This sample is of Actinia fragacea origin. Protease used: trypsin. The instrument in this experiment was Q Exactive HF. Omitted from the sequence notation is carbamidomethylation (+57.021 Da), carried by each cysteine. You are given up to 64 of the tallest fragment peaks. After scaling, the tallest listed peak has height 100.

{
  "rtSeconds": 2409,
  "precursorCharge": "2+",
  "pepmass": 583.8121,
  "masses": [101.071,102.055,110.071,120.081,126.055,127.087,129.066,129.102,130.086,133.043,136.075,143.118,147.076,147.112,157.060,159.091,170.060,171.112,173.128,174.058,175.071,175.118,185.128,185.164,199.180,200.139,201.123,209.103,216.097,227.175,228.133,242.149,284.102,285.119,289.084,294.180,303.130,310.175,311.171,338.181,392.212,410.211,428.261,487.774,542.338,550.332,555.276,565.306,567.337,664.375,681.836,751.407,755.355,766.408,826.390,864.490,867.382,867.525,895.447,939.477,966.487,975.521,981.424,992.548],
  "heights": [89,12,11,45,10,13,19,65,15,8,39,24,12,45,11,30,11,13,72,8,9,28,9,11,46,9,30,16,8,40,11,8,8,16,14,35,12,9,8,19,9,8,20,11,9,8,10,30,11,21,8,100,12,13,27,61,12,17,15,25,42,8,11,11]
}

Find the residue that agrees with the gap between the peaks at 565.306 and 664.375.
Between the peaks lies a gap of 99.069, matching valine (V), for which the residue mass is 99.068.

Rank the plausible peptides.
SSQLSVNLYR, probability 99%

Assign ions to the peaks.
y1 175.118, y2 338.181, y4 565.306, y5 664.375, y6 751.407, y7 864.490, y8 992.548, b2 175.071, b3 303.130, y8-NH3 975.521, y8-H2O++ 487.774, b2-H2O 157.060, b3-H2O 285.119, a2 147.076, imm. Q 101.071, imm. Y 136.075

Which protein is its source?
Gelsolin, cytoplasmic-like (LOC116290617, A0A6P8HEW3, Actinia tenebrosa), residues 242 to 251.

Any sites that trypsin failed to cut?
No.

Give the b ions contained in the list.
b2 and b3.